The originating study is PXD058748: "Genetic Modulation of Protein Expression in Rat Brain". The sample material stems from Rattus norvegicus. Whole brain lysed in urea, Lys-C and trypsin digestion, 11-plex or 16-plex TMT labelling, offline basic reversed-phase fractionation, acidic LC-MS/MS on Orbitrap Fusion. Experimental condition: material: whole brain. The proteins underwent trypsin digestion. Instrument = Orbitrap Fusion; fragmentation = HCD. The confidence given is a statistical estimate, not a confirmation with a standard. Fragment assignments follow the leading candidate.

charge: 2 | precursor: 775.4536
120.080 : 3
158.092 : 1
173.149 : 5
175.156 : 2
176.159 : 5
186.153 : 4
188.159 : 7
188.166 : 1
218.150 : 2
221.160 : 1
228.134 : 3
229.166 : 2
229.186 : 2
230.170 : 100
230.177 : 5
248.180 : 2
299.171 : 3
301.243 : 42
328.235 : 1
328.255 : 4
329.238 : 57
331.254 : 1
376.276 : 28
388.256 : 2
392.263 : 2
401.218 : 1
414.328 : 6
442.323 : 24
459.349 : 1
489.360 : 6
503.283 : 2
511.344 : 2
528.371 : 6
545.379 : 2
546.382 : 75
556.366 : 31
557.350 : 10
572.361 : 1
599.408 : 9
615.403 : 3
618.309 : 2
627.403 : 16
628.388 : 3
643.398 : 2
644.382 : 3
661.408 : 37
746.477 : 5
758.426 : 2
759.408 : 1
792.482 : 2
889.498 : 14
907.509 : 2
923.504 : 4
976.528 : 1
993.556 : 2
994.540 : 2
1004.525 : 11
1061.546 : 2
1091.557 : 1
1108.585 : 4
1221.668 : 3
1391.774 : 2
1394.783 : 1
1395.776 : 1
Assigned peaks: 120.080 imm F, 228.134 internal IN, 230.170 whole tag, 299.171 internal INA, 301.243 a1, 329.238 b1, 376.276 y1, 414.328 a2, 442.323 b2, 489.360 y2, 528.371 a3, 546.382 y3, 556.366 b3, 599.408 a4, 627.403 b4, 643.398 y4-H2O, 644.382 y4-NH3, 661.408 y4, 758.426 y5-H2O, 759.408 y5-NH3, 889.498 b6, 923.504 y6, 976.528 y7-H2O, 994.540 y7, 1004.525 b7, 1061.546 b8, 1091.557 y8-NH3, 1108.585 y8, 1221.668 y9
Proposed peptide: (tmt)-VINAFDDGLK(tmt) (confidence 99%)
Formula: C65[13C]8H118N14[15N]2O20
Mass error: +0.6 ppm
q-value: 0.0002
Measured neutral mass: 1548.893 Da
Order not fixed by the main ion series: F5-D6